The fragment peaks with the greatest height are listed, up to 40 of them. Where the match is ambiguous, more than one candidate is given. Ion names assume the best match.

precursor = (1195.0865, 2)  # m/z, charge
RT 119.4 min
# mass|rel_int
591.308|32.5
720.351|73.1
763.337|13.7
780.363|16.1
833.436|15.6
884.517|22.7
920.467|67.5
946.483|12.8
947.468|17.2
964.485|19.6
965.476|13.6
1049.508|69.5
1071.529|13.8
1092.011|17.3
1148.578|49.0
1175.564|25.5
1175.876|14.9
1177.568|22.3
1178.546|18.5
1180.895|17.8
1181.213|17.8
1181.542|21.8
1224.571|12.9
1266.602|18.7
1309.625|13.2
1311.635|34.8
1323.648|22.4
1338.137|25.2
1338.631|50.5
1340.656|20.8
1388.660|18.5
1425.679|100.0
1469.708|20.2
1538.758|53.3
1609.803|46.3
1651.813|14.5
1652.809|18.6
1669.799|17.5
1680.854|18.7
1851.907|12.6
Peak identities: 591.308 (y5), 720.351 (y6 +E), 833.436 (y7 +I), 920.467 (y8 +S), 1049.508 (y9 +E), 1148.578 (y10 +V), 1311.635 (y11 +Y), 1425.679 (y12 +N), 1538.758 (y13 +L), 1609.803 (y14 +A), 1680.854 (y15 +A), 1851.907 (y17 +GN), 780.363 (b8), 964.485 (b10 +AL), 1340.656 (b13 +NYV), 1469.708 (b14 +E), 1669.799 (b16 +SI), 763.337 (b8-NH3), 946.483 (b10-H2O), 947.468 (b10-NH3), 1224.571 (b12-NH3), 1323.648 (b13-NH3), 1651.813 (b16-H2O), 1652.809 (b16-NH3)
Peptide call: FTFAAGNAALNYVESIESDLTR
P(correct): 99%
Lower-ranked matches: none found
Modifications: none
Precursor mass error: -0.5 ppm
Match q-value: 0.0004
Measured neutral mass: 2388.158 Da

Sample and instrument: Peptides were generated by digestion with trypsin. Note that the data were acquired on LTQ Orbitrap Velos with CID fragmentation.